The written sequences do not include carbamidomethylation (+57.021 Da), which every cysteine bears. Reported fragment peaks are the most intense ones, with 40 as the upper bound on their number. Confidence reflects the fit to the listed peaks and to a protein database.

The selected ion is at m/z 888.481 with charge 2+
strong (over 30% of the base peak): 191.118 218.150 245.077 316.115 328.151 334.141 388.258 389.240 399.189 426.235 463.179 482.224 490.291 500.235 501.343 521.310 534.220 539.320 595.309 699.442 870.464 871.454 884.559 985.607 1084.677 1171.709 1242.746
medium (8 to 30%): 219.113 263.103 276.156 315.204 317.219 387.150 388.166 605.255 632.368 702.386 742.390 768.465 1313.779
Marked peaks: 191.118 = a2, 218.150 = y2, 219.113 = b2, 245.077 = internal-DE, 263.103 = internal-FD, 316.115 = internal-DEA, 317.219 = y3, 334.141 = b3, 387.150 = internal-DEAA, 463.179 = b4, 501.343 = y5, 534.220 = b5, 605.255 = b6, 699.442 = y7, 884.559 = y9, 985.607 = y10, 1084.677 = y11, 1171.709 = y12, 1242.746 = y13, 1313.779 = y14
Shortlist:
  AFDEAASVTGKPTALVAK, probability 99%
PTMs: none | Formula: C79H130N20O26 | Calculated mass: 1774.9465 Da | Intensity explained: 50% | Source protein: transketolase (692848, Q2F645) | Residues: 224-241 | Organism: Bombyx mori | Measured neutral mass: 1774.947 Da

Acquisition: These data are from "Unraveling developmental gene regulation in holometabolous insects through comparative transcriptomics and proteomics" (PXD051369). Sample: Bombyx mori. Sample conditions: material: whole animal; time: pupa, day 3 post-pupation; stage: pupa. Digestion protease: trypsin. Run on Orbitrap Exploris 480, fragmented with HCD.